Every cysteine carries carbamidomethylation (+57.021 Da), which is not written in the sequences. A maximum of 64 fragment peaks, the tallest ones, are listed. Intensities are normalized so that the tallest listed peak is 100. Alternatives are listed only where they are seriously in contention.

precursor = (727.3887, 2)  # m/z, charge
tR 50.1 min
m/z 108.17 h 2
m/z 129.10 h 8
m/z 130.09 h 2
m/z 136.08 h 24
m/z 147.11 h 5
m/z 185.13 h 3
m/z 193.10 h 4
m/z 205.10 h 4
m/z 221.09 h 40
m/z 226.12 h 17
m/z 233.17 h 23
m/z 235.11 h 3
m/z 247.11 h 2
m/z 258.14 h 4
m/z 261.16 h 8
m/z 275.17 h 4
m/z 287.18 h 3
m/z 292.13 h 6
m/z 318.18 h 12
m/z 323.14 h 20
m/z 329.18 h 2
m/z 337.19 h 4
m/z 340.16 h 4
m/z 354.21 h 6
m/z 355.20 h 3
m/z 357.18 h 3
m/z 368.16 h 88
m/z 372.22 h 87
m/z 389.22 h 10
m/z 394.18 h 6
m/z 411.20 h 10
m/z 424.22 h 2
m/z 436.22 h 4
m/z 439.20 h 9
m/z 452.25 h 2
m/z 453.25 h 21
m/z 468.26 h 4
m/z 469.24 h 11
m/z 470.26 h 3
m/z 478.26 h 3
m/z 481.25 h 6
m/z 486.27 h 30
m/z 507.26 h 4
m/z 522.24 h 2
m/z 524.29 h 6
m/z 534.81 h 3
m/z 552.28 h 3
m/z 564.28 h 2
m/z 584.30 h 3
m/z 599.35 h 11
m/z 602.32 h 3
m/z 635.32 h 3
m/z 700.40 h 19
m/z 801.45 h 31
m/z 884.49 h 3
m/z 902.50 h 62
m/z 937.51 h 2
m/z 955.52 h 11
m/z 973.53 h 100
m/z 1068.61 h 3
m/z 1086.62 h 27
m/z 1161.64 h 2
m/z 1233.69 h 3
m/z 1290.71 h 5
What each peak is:
y9 973.53
b3 368.16
y3 372.22
y8 902.50
b2 221.09
y7 801.45
y4 486.27
y10 1086.62
imm(Y) 136.08
FI-CO internal 233.17
a4 453.25
y6 700.40
PQ internal 226.12
GFI internal 318.18
y9-H2O 955.52
y4-NH3 469.24
y5 599.35
GFIA internal 389.22
y1-H2O 129.10
FI internal 261.16
b4 481.25
a5 524.29
y3-H2O 354.21
y1 147.11
y12 1290.71
a3 340.16
y2 275.17
a2 193.10
GF internal 205.10
y2-NH3 258.14
y4-H2O 468.26
y10-H2O 1068.61
b5 552.28
b6-H2O 635.32
y3-NH3 355.20
IA internal 185.13
y9-H2O(2+) 478.26
y10-H2O(2+) 534.81
y11 1233.69
y8-H2O 884.49
y1-NH3 130.09
TLN internal 329.18
Top candidate: YGFIATTTLNPQK - near certain, 99%
Modified residues: none | Calculated monoisotopic mass: 1452.7613 Da | Explained intensity: 88% | Cleavages seen: 12 of 12 | Measured neutral mass: 1452.763 Da | Order not shown by the fragments: none

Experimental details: Species in the dataset: Sulfurospirillum multivorans and Sulfurospirillum cavolei NBRC 109482. Sample details: material: cells; extract: crude extract, short SDS gel cleanup. The sample was digested using trypsin. For these measurements the instrument was Orbitrap Fusion and fragmentation was done by HCD.